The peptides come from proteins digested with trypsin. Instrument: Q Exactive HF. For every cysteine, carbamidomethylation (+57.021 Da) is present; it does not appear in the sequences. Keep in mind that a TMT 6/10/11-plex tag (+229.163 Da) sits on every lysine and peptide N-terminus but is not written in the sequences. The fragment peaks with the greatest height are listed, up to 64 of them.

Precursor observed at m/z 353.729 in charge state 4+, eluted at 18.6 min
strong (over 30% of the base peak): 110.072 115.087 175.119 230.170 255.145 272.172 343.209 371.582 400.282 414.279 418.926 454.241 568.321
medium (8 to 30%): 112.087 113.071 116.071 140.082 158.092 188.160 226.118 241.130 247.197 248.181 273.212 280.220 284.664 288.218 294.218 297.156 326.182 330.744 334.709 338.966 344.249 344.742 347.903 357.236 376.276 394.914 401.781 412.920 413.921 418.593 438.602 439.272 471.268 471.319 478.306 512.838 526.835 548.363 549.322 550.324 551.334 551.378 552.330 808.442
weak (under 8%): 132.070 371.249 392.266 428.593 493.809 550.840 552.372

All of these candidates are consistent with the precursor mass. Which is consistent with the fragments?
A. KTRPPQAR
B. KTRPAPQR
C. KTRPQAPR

KTRPQAPR, option C.

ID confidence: secure
What each peak is:
y_1: 175.12
y_2: 272.17
y_3: 343.21
y_4: 471.27
y_5: 568.32
y_5^2: 284.66
b_1^2: 294.22
b_2^2: 344.74
b_4^2: 471.32
b_5^3: 357.24
y_1-17: 158.09
y_2-17: 255.15
y_3-17: 326.18
y_4-17: 454.24
y_7-17: 808.44
b_3-17^2: 414.28
b_5-17^2: 526.84
internal PQ: 226.12
internal PQA: 297.16
imm(R-17): 112.09
whole tag: 230.17